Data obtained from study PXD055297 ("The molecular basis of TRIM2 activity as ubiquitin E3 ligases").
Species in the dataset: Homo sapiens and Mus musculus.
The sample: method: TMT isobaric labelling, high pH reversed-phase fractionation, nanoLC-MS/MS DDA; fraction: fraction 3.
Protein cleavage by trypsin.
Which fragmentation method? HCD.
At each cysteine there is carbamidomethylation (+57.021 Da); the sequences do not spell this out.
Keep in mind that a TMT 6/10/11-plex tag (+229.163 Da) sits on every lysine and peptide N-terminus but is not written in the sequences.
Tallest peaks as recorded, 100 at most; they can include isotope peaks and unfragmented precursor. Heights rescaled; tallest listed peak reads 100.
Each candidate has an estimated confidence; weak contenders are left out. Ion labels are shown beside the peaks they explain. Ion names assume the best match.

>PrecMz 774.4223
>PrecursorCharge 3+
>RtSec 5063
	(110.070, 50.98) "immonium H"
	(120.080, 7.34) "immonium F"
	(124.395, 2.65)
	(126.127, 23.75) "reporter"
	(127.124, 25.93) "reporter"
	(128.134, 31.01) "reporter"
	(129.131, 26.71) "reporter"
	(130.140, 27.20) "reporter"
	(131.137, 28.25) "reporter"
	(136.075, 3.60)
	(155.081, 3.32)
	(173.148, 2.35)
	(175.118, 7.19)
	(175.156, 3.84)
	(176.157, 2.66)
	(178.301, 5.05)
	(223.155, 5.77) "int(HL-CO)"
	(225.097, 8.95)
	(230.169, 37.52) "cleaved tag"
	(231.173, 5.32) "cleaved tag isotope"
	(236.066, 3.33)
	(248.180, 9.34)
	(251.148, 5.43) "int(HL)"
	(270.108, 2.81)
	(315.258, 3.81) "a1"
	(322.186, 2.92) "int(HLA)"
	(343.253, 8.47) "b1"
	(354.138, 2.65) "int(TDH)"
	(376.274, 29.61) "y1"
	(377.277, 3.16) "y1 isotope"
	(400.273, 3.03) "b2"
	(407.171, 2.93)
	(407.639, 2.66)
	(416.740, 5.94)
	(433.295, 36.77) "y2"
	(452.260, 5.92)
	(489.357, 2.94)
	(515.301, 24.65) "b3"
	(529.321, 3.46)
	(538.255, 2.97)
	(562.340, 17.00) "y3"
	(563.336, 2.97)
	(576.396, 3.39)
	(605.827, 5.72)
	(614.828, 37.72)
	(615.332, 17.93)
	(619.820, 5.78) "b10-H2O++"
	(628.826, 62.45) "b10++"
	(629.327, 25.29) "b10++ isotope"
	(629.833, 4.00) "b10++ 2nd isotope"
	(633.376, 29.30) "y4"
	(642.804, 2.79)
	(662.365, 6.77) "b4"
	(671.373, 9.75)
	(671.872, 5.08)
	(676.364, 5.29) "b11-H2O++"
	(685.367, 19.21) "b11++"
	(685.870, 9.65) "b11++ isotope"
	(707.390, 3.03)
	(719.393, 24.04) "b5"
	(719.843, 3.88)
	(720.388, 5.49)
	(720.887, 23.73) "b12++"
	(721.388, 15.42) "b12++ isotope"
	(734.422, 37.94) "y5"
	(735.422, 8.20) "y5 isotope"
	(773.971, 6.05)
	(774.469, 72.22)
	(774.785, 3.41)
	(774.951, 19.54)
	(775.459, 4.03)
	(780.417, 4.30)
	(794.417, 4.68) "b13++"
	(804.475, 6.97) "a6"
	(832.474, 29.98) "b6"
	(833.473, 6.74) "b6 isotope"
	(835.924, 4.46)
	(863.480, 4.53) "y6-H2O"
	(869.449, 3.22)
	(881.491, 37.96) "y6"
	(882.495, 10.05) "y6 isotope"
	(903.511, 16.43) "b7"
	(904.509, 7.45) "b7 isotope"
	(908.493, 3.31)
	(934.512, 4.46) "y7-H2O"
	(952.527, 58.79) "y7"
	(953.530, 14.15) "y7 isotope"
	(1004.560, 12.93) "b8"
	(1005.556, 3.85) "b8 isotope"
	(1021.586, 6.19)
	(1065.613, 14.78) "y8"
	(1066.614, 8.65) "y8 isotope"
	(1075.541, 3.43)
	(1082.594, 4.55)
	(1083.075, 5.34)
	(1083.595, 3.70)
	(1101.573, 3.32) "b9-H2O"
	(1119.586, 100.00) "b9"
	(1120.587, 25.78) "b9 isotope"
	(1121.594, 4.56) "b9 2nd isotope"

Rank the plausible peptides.
IGDFGLATDHLAFTAEGK
Certainty: firm, 99%

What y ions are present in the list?
y1, y2, y3, y4, y5, y6, y7 and y8.

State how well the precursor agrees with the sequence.
Referenced to the computed m/z of 774.4229, the error is -0.8 ppm.

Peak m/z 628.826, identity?
m/z: 628.826 | Ion: b10++ | Description: the first 10 residues (IGDFGLATDH), charge 2+

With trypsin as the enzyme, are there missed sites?
No, none.